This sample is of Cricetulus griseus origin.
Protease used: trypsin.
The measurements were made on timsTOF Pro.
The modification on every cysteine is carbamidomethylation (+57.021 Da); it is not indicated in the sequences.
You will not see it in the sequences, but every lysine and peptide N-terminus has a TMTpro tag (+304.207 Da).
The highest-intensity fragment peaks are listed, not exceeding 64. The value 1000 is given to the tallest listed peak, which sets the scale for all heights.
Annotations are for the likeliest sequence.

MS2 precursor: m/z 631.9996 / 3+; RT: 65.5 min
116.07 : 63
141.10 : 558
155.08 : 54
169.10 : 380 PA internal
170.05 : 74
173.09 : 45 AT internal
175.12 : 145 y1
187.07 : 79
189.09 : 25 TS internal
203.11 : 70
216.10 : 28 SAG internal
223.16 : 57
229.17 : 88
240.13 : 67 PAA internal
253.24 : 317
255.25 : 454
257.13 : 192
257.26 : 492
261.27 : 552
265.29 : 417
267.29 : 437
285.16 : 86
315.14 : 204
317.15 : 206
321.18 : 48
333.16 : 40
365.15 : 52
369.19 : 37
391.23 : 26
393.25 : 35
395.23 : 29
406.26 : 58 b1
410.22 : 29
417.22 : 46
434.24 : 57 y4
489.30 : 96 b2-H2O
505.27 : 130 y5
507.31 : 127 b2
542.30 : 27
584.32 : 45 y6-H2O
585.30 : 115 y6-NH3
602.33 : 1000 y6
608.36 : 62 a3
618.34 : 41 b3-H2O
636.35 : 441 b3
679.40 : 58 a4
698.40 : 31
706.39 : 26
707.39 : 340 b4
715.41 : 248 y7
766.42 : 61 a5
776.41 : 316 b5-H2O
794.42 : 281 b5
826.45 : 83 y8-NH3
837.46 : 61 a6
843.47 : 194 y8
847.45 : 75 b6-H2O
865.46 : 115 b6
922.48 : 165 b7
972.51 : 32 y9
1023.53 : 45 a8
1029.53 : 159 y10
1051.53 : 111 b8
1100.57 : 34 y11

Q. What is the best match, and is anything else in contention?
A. TTEASAGEQLPAATSR
Assignment confidence: 0.99